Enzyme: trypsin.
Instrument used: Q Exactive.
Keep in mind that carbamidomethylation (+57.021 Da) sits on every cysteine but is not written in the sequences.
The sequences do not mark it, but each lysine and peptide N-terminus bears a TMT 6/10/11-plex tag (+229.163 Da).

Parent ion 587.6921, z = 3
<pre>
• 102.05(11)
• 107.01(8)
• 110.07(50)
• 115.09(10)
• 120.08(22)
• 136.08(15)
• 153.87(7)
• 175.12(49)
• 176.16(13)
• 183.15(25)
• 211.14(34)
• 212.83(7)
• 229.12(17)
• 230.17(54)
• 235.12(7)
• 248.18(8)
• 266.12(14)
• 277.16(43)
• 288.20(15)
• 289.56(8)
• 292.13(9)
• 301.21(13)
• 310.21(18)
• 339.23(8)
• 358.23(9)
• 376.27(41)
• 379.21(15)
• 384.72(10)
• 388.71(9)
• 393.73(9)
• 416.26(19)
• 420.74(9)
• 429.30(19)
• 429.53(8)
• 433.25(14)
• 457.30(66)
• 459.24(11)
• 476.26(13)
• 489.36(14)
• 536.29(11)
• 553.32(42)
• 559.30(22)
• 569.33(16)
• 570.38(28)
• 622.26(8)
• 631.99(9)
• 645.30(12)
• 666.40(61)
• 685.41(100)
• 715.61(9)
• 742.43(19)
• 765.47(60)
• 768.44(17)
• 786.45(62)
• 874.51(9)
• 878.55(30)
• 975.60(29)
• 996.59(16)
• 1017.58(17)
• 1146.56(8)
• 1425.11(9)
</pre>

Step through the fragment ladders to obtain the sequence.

The 3+ precursor ion, m/z 587.6921, has neutral mass 1760.054 Da.

y ions in order from the C-terminus, measured from water plus a proton (19.018):
y1 175.12: +156.10 = R
y2 288.20: +113.08 = L/I
y3 416.26: +128.06 = Q
y4 553.32: +137.06 = H
y5 666.40: +113.08 = L/I
y6 765.47: +99.07 = V
y7 878.55: +113.08 = L/I
y8 975.60: +97.05 = P
Remaining mass between the last y ion and MH+: 785.46 = a gap of unknown composition

Here is the b series, read from the N-terminus and starting from a proton (1.007):
b1 301.21: +300.20 = A with the terminal +229.16
b2 358.23: +57.02 = G
b3 457.30: +99.07 = V
b4 570.38: +113.08 = L/I
b5 685.41: +115.03 = D
b6 786.45: +101.04 = T
b8 996.59: +210.14 = a mass that would fit L/I + P

Sequence matched: AGVIDTPLVIHQLR (theoretical mass 1760.051 Da). Caveat: nothing in these steps tells L from I.

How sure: 99%
Interpreted peaks: 175.12: y1 | 288.20: y2 | 416.26: y3 | 553.32: y4 | 277.16: y4^2 | 666.40: y5 | 765.47: y6 | 878.55: y7 | 975.60: y8 | 301.21: b1 | 358.23: b2 | 457.30: b3 | 570.38: b4 | 685.41: b5 | 786.45: b6 | 996.59: b8 | 536.29: y4-NH3 | 768.44: b6-H2O | 429.30: a3 | 183.15: internal-PL-CO | 211.14: internal-PL | 229.12: internal-ID | 266.12: internal-HQ | 310.21: internal-PLV | 379.21: internal-IHQ | 110.07: imm(H) | 230.17: whole tag